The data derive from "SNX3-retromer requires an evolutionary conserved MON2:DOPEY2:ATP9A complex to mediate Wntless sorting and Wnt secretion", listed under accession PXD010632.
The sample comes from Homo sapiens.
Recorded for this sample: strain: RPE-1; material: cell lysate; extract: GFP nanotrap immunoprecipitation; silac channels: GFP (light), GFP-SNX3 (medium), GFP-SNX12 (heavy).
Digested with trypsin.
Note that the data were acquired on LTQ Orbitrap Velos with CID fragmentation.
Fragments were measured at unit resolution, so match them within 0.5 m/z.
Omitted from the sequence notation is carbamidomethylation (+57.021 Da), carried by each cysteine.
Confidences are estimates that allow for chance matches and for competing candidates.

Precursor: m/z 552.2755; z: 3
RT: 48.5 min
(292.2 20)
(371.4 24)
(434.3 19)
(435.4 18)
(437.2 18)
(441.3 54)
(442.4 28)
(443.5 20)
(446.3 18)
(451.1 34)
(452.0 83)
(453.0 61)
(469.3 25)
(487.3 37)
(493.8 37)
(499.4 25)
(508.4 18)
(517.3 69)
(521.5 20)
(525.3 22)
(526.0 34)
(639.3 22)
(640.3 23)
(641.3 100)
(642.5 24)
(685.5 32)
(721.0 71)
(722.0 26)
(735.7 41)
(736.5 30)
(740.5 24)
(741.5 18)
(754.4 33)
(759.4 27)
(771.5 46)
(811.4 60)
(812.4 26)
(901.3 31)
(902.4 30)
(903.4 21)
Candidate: LADM(+15.99)HSTEISLQQR(+10.01) 0.99
PTMs: oxidation on M4 and a heavy SILAC label on R14; Formula: C61[13C]6H113N17[15N]4O25S; Calculated mass: 1653.8020 Da; Mass error: +1.6 ppm; Cleavages seen: 4 of 13; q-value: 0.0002; Protein: Nuclear pore complex protein Nup155 (NUP155, O75694); Protein's organism: Homo sapiens; Neutral mass: 1653.805 Da
Explained peaks: 441.3 [y3]; 641.3 [y5]; 754.4 [y6]; 771.5 [y13++]; 901.3 [b8]; 451.1 [b8++]; 735.7 [y12++ or b13++]; 642.5 [y5 M+1]